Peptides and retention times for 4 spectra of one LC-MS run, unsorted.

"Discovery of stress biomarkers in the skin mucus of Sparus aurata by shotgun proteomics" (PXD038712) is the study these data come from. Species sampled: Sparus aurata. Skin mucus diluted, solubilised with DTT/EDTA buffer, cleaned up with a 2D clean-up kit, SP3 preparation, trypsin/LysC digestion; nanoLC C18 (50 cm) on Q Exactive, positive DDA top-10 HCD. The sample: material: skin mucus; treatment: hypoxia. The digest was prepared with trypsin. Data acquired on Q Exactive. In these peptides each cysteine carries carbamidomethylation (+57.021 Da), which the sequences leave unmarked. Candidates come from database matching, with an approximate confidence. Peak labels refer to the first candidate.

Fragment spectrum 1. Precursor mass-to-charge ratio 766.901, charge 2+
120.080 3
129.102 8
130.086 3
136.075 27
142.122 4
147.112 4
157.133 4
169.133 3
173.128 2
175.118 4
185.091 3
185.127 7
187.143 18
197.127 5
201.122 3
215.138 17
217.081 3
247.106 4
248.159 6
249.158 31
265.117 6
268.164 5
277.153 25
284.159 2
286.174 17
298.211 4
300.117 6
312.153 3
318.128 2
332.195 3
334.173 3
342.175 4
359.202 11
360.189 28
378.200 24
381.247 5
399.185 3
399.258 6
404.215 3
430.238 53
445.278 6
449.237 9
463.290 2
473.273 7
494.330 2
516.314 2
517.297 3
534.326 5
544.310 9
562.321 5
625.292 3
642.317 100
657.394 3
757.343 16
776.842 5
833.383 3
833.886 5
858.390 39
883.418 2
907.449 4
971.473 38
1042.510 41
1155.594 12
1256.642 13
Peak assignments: 642.32 -> y6 | 430.24 -> y4 | 1042.51 -> y10 | 858.39 -> y8 | 971.47 -> y9 | 249.16 -> a2 | 360.19 -> b3-H2O | 136.08 -> Imm-Y | 277.15 -> b2 | 378.20 -> b3 | 187.14 -> int(TL-CO) | 286.17 -> int(TLA) | 215.14 -> int(TL) | 757.34 -> y7 | 1256.64 -> y12 | 1155.59 -> y11 | 359.20 -> y3 | 449.24 -> int(YTLA) | 544.31 -> b5-H2O | 185.13 -> int(LA) | 473.27 -> b4-H2O | 399.26 -> int(TLAL) | 265.12 -> int(YT) | 562.32 -> b5 | 268.16 -> int(TLA-H2O) | 534.33 -> a5 | 197.13 -> int(TL-H2O) | 247.11 -> int(YT-H2O) | 175.12 -> y1 | 342.18 -> y3-NH3 | 157.13 -> int(LA-CO) | 298.21 -> int(LAL) | 657.39 -> b6-H2O | 185.09 -> int(PS) | 217.08 -> int(TD) | 625.29 -> y6-NH3
Candidates, best first:
1. LYTLALTDPDAPSR - near certain, 99%
Elution time: 97.2 minutes

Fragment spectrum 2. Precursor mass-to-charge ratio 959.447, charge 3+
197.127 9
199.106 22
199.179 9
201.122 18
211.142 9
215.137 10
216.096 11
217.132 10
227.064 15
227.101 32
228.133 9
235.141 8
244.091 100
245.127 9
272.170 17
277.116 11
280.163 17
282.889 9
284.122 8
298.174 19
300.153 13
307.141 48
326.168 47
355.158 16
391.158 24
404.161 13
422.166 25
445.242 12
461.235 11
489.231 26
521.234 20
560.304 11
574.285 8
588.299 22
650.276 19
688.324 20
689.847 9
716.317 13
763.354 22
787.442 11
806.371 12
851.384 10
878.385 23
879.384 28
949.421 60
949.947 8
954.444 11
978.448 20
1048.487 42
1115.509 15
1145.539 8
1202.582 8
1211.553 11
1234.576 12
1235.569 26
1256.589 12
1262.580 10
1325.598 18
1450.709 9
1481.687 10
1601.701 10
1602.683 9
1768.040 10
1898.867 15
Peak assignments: 244.09 -> b2 | 949.42 -> y8 | 307.14 -> y2 | 326.17 -> int(PEV) | 1048.49 -> y9 | 227.10 -> int(PE) | 879.38 -> b7 | 489.23 -> int(PEVY) | 422.17 -> y3 | 391.16 -> b3 | 878.39 -> y7 | 763.35 -> y6 | 199.11 -> int(PT) | 588.30 -> int(PEVYV) | 521.23 -> y4 | 688.32 -> a6 | 978.45 -> b8 | 650.28 -> y5 | 298.17 -> int(VPT) | 1325.60 -> y11 | 201.12 -> int(TV) | 280.16 -> int(VPT-H2O) | 1898.87 -> y16 | 227.06 -> b2-NH3 | 404.16 -> y3-H2O | 300.15 -> int(ADI) | 716.32 -> b6 | 445.24 -> int(PTVF) | 1234.58 -> y21-H2O^2+ | 461.24 -> int(YVPT) | 1211.55 -> y10 | 216.10 -> a2 | 277.12 -> int(FE) | 851.38 -> a7 | 217.13 -> int(FP-CO) | 1601.70 -> y13 | 197.13 -> int(VP) | 245.13 -> int(FP) | 574.29 -> int(PTVFE)
Candidates, best first:
1. DQFPEVYVPTVFENYVADIEVDCK - near certain, 99%
Elution time: 150.8 minutes

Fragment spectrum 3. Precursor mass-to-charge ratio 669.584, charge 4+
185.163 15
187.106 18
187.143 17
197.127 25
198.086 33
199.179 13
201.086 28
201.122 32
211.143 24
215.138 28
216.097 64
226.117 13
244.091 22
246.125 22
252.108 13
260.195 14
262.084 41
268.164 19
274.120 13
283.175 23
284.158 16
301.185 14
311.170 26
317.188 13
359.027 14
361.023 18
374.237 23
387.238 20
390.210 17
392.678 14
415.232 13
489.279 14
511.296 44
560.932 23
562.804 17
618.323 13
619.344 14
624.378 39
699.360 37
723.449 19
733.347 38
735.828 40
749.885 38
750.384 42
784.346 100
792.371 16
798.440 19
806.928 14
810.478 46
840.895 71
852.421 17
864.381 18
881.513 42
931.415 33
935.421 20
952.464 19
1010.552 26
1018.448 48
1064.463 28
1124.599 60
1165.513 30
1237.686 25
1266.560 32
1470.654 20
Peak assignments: 1124.60 -> y10 | 810.48 -> y7 | 511.30 -> y4 | 750.38 -> y13^2+ isotope | 881.51 -> y8 | 624.38 -> y5 | 733.35 -> b6 | 749.89 -> y13^2+ | 699.36 -> y12^2+ | 1064.46 -> b9 | 1010.55 -> y9 | 1237.69 -> y11 | 374.24 -> y3 | 935.42 -> b8 | 723.45 -> y6 | 864.38 -> b7 | 562.80 -> y10^2+ | 390.21 -> b3 | 619.34 -> y11^2+ | 260.20 -> y2 | 489.28 -> b4 | 618.32 -> b5
Candidates, best first:
1. FNKVEDMAELTCLNEASVLHNLK - near certain, 99%
Elution time: 138.5 minutes

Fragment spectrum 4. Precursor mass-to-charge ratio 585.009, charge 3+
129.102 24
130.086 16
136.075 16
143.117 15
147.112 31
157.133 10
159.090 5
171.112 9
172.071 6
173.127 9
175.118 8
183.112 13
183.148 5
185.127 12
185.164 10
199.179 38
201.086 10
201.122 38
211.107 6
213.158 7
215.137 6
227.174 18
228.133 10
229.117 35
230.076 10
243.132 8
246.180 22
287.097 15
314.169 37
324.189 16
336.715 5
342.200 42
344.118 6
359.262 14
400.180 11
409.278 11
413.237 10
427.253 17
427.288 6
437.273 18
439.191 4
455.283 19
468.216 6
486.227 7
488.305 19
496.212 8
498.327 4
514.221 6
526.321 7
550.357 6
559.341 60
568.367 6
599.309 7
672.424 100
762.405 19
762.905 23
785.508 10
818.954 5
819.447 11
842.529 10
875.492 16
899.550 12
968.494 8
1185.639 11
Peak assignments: 672.42 -> y6 | 559.34 -> y5 | 342.20 -> b3 | 199.18 -> int(LI-CO) | 201.12 -> a2 | 314.17 -> int(LAE) | 229.12 -> b2 | 147.11 -> y1 | 129.10 -> y1-H2O | 246.18 -> y2 | 455.28 -> b4 | 488.31 -> y4 | 227.17 -> int(LI) | 437.27 -> b4-H2O | 427.25 -> int(ILAE) | 130.09 -> y1-NH3 | 324.19 -> b3-H2O | 287.10 -> int(GGGD) | 143.12 -> int(LG-CO) | 359.26 -> y3 | 899.55 -> y9 | 185.13 -> int(LA) | 1185.64 -> y13 | 157.13 -> int(LA-CO) | 230.08 -> int(GGD) | 228.13 -> int(LGG) | 185.16 -> int(VL-CO) | 201.09 -> int(AE) | 413.24 -> int(AELV) | 842.53 -> y8 | 785.51 -> y7 | 171.11 -> int(LG) | 243.13 -> int(EL) | 968.49 -> b11 | 213.16 -> int(VL) | 215.14 -> int(EL-CO) | 211.11 -> b2-H2O | 568.37 -> b5 | 427.29 -> a4 | 550.36 -> b5-H2O | 172.07 -> int(GGG) | 336.72 -> y6^2+
Candidates, best first:
1. EVLILGGGDGGILAELVK - near certain, 99%
Elution time: 147.1 minutes